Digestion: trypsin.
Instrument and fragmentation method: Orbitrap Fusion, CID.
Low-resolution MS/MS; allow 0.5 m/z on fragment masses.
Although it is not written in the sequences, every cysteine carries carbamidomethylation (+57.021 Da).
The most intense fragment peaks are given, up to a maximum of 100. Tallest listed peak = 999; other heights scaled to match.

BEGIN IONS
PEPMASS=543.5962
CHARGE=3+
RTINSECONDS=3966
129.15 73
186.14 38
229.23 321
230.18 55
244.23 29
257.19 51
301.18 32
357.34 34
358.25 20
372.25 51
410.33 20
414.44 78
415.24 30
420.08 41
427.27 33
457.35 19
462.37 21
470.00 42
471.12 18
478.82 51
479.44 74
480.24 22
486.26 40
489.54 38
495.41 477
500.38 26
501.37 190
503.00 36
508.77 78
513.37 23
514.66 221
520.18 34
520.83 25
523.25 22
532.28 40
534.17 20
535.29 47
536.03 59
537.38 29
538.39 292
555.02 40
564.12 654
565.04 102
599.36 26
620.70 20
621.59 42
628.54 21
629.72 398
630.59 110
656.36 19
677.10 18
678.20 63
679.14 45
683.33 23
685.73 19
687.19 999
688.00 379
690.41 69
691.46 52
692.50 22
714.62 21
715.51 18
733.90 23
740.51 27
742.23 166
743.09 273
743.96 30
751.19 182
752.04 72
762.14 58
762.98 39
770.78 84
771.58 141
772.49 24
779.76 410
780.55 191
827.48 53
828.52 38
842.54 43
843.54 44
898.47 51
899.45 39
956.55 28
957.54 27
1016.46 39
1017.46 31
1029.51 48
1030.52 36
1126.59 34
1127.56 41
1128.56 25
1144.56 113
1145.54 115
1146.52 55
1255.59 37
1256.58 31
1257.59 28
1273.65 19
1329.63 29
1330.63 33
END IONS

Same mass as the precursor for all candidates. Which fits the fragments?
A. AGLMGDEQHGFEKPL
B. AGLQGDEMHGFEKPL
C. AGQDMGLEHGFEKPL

Option C, AGQDMGLEHGFEKPL. The matched b and y ions number 12 for A, 13 for B and 21 for C.

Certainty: almost certain
Assigned peaks: 129.15 -> b2; 229.23 -> y2; 257.19 -> b3; 372.25 -> b4; 478.82 -> y8²⁺; 501.37 -> y13³⁺; 535.29 -> y9²⁺; 564.12 -> y10²⁺; 629.72 -> y11²⁺; 687.19 -> y12²⁺; 690.41 -> y6; 742.23 -> y13-H2O²⁺ or y13-NH3²⁺; 751.19 -> y13²⁺; 770.78 -> y14-H2O²⁺ or y14-NH3²⁺; 779.76 -> y14²⁺; 827.48 -> y7; 956.55 -> y8; 1126.59 -> y10